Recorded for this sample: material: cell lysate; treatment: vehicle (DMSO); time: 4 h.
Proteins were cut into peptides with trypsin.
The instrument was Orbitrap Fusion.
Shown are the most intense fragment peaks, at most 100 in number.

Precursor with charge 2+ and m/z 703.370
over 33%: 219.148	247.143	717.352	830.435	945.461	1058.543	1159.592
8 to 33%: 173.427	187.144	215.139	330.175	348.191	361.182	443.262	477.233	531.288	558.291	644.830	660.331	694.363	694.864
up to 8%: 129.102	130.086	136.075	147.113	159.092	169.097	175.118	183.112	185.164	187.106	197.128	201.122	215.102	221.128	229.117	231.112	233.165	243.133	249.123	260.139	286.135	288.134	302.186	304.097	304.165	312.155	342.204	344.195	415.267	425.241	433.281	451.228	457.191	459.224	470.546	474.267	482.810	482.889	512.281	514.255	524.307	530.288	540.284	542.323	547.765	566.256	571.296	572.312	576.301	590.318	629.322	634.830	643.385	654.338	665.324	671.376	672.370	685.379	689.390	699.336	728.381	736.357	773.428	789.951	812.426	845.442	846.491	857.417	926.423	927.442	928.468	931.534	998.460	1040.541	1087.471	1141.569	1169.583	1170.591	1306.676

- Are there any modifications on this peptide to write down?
  Modifications to report: none.

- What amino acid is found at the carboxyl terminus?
  R, arginine.

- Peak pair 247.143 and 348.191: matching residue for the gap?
  The step is 101.048; threonine (T) has residue mass 101.048 and matches it.

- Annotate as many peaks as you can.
  175.118 y1 +R, 304.165 y2 +E, 361.182 y3 +G, 474.267 y4 +L, 531.288 y5 +G, 660.331 y6 +E, 717.352 y7 +G, 830.435 y8 +L, 945.461 y9 +D, 1058.543 y10 +L, 1159.592 y11 +T, 247.143 b2 +VF, 348.191 b3 +T, 576.301 b5 +LD, 689.390 b6 +L, 699.336 y7-H2O, 812.426 y8-H2O, 1040.541 y10-H2O, 571.296 y11-H2O++, 644.830 y12-H2O++, 443.262 b4-H2O, 558.291 b5-H2O, 671.376 b6-H2O, 219.148 a2, 694.363 precursor-H2O++, 187.144 internal TL-CO, 197.128 internal TL-H2O, 201.122 internal LD-CO, 215.139 internal TL, 221.128 internal FT-CO, 229.117 internal LD, 231.112 internal FT-H2O, 249.123 internal FT, 342.204 internal LDL, 477.233 internal FTLD, 694.864 precursor-H2O++ isotope

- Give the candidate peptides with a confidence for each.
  {"VFTLDLGEGLGER": "99%"}

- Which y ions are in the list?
  y1, y2, y3, y4, y5, y6, y7, y8, y9, y10 and y11.